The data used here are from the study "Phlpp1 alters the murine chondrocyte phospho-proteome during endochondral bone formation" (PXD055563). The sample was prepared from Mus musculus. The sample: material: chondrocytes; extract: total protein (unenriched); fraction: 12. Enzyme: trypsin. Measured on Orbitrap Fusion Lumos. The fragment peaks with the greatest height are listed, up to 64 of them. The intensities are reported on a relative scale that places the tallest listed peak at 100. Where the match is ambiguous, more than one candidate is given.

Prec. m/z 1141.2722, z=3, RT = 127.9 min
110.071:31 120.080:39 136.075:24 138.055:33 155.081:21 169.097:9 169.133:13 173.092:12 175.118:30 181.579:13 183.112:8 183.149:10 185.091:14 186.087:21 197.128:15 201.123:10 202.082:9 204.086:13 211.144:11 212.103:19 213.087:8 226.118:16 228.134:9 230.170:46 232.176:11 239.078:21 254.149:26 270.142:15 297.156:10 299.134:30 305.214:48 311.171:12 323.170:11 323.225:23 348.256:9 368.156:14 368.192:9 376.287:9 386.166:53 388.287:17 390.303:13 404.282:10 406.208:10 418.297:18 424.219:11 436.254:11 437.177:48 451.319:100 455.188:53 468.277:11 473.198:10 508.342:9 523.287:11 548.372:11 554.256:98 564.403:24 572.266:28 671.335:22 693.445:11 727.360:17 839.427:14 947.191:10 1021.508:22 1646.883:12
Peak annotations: 451.319 [y1], 554.256 [b6-H2O], 455.188 [b5-H2O], 386.166 [b4], 305.214 [cleaved tag], 120.080 [imm(F)], 299.134 [b3], 572.266 [b6], 254.149 [VPG internal], 564.403 [y2], 671.335 [b7], 185.091 [b2], 368.156 [b4-H2O], 839.427 [b9-H2O], 693.445 [y3], 473.198 [b5]
Peptide call: [Acetyl]-AANSSVVSVAAAATAVPGVSTVADFSDLQEIK[TMTpro]
Chance of being right: 90%
Next best: none close
PTMs: acetylation on the N-terminus and a TMTpro tag on K32; Mass error: -0.0 ppm; Matched intensity: 44%; Backbone bonds with an ion: 9 of 31; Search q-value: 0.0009; Protein match: Cell division cycle protein 23 homolog (Cdc23, Q8BGZ4); Residues: 2-33; Protein's organism: Mus musculus; Measured neutral mass: 3420.795 Da; Residues whose order the peaks leave open: A1-A2, S8-Q29